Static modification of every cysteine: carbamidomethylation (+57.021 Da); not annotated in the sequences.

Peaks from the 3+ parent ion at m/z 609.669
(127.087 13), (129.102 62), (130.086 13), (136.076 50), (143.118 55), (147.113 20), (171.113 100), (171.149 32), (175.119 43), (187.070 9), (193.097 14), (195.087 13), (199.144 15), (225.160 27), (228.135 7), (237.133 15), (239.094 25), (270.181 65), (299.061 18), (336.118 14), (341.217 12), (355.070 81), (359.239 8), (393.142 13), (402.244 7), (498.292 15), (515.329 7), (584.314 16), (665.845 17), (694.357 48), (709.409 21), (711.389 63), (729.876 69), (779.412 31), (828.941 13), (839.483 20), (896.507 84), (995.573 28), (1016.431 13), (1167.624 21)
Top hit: VAVVAGYGDVGKGSAHALR, 0.99
Elemental formula: C80H131N25O24 | Explained intensity: 70% | Bonds covered: 12 of 18 | Source protein: Adenosylhomocysteinase (DPMN_193102, A0A9D3Y3L3) | Location: 216-234 | Observed mass: 1825.985 Da | Order not fixed by the main ion series: V1-A2, G8-D9, G13-H16, A17-L18
Peak identities: 136.076: Imm-Y | 143.118: a2+ | 171.113: b2+ | 171.149: internal VV-CO | 175.119: y1+ | 199.144: internal VV | 228.135: internal VAG | 270.181: b3+ | 336.118: internal YGD | 341.217: internal AVVA | 359.239: y3+ | 393.142: internal GYGD | 498.292: y10++ | 584.314: y12++ | 665.845: y13++ | 694.357: y14++ | 711.389: y7+ | 729.876: y15++ | 779.412: y16++ | 828.941: y17++ | 839.483: y8+ | 896.507: y9+ | 995.573: y10+ | 1167.624: y12+

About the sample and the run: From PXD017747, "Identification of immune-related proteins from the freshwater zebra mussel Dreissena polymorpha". The sample comes from Dreissena polymorpha. Peptides were produced with trypsin as the protease. Instrument of acquisition: Q Exactive HF.